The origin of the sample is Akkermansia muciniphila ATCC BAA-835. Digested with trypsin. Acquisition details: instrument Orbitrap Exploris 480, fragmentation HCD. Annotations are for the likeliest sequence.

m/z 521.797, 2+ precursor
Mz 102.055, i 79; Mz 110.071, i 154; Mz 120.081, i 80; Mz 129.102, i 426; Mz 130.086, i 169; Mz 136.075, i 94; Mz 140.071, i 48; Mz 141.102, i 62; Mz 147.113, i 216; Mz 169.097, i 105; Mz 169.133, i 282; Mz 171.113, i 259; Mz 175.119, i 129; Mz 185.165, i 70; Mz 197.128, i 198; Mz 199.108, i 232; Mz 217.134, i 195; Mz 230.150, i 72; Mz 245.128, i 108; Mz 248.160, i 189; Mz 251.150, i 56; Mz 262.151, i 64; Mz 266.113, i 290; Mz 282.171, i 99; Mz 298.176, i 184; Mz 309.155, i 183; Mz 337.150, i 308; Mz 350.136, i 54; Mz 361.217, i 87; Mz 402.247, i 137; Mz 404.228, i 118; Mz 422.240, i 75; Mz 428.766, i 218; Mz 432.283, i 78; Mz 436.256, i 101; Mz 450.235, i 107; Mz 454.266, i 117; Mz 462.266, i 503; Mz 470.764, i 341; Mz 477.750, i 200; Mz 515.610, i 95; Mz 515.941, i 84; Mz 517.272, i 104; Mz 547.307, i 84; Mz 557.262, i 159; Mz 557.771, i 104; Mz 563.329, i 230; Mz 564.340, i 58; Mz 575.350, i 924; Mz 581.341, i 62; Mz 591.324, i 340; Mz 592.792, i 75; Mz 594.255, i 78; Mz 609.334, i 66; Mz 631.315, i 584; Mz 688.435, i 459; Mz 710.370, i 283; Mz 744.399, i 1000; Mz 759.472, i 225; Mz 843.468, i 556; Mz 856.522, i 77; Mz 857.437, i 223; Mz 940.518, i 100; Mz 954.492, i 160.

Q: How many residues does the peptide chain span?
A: Residue count: 10.

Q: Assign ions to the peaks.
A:
y1	175.12
y2	262.15
y3	361.22
y4	462.27
y5	575.35
y6	688.44
y7	759.47
y8	856.52
y8(2+)	428.77
y2-NH3	245.13
b3-H2O	266.11
b4-H2O	337.15
b5-H2O	450.24
a1	102.06

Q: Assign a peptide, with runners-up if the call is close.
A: EGPALLTVSR
Confidence in the match: 99%
Another precursor seems to contribute: ETKIHPFYDALTK, 3+, precursor 521.61. Ions: y1 147.11, y2 248.16, y4 432.28, y5 547.31, b5 609.33, y6 710.37, y7 857.44, y8 954.49